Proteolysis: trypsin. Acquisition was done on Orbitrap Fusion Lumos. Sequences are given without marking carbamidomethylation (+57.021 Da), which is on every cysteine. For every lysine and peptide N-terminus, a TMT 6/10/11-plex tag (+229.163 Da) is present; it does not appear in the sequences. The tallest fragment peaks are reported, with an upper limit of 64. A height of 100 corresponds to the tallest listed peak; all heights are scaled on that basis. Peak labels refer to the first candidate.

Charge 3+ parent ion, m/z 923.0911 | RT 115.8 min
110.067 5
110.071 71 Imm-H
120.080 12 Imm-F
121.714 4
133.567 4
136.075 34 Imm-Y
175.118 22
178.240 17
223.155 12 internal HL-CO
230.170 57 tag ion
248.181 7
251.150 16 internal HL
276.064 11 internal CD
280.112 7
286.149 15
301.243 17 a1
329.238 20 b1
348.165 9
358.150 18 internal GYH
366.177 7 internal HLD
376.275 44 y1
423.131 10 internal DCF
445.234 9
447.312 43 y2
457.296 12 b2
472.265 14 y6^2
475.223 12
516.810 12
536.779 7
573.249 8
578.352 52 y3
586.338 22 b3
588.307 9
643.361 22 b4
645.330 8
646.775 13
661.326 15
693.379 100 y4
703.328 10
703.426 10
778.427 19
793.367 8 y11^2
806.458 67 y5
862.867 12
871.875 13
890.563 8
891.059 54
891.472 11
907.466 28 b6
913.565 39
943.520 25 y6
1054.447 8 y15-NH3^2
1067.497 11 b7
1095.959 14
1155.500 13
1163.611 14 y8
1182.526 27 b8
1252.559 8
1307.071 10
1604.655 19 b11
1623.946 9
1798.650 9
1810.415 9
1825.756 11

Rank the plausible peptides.
VQEGYTCDCFDGYHLDMAK
Confidence: 99%
Competing matches: none

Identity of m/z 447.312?
The peak at m/z 447.312 comes from y2, that is, the last 2 residues (AK), charge 1+.